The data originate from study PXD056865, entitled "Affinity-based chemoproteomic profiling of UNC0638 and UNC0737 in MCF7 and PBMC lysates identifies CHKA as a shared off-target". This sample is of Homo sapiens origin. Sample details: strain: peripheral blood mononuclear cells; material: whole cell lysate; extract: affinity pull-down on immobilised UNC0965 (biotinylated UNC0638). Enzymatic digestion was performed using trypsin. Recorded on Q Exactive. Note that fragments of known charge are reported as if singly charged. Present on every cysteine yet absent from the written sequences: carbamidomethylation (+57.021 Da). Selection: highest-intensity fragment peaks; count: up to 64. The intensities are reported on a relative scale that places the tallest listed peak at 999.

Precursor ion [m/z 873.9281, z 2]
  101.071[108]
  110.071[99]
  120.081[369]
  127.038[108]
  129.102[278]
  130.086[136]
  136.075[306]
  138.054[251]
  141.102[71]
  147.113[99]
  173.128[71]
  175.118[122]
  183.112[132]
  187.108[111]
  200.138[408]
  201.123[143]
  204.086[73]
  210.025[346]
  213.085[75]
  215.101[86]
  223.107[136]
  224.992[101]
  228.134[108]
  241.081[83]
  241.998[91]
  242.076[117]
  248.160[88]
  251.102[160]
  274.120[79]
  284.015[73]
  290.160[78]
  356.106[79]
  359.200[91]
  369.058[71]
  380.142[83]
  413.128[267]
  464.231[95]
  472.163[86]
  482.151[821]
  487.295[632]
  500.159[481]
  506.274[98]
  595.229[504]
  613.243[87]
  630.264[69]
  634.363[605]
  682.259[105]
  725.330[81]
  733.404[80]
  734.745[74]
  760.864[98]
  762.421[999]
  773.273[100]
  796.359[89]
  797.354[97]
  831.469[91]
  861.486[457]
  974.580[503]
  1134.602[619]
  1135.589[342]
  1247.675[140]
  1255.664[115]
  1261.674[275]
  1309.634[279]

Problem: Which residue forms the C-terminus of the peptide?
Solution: K, that is, lysine.

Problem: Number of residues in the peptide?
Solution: The peptide is 15 residues long.

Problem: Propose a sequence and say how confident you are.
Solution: {"[-17.0265]-QEDGSLCLVQFPSRK": 0.99}

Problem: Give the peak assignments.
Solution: 762.421 y6, 482.151 b5-H2O, 487.295 y4, 1134.602 y9, 634.363 y5, 595.229 b6-H2O, 974.580 y8, 500.159 b5, 861.486 y7, 200.138 internal VQ-CO, 120.081 F immonium, 129.102 y1-H2O, 413.128 b4, 201.123 internal SL, 1247.675 y10, 130.086 y1-NH3, 183.112 internal SL-H2O, 101.071 Q immonium, 228.134 internal VQ, 773.273 b7, 147.113 y1, 613.243 b6, 472.163 a5, 241.081 b2, 274.120 internal LC, 356.106 b3, 213.085 a2, 173.128 internal SL-CO

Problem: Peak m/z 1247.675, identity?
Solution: The ion y10 gives the peak at m/z 1247.675; it corresponds to the last 10 residues (LCLVQFPSRK), charge 1+.

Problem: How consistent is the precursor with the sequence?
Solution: Calculated m/z 873.9276 implies an error of +0.6 ppm.